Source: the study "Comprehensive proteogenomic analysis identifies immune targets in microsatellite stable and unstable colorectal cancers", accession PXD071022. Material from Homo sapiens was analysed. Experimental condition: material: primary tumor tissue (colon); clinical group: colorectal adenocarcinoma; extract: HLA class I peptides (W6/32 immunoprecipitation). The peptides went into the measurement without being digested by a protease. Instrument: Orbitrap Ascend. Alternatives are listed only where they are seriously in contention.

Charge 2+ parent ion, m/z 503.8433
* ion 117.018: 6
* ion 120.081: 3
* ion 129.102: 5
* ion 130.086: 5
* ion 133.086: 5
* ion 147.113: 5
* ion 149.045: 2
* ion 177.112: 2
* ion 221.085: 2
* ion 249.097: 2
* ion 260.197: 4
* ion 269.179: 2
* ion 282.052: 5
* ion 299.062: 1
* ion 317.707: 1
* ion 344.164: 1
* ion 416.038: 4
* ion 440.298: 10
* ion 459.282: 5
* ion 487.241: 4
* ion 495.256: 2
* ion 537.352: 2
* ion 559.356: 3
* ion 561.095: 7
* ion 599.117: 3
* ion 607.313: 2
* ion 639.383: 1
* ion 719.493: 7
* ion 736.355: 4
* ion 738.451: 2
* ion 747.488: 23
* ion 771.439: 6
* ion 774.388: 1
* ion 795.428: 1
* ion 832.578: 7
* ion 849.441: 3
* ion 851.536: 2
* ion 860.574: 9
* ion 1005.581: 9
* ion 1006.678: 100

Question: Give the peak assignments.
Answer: 147.113 y1; 260.197 y2; 440.298 b4; 537.352 b5; 269.179 b5(2+); 317.707 b6(2+); 747.488 b7; 860.574 b8; 129.102 y1-H2O; 130.086 y1-NH3; 719.493 a7; 832.578 a8; 1006.678 parent

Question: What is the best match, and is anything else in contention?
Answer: RVIAPPLIK (prob. 99%)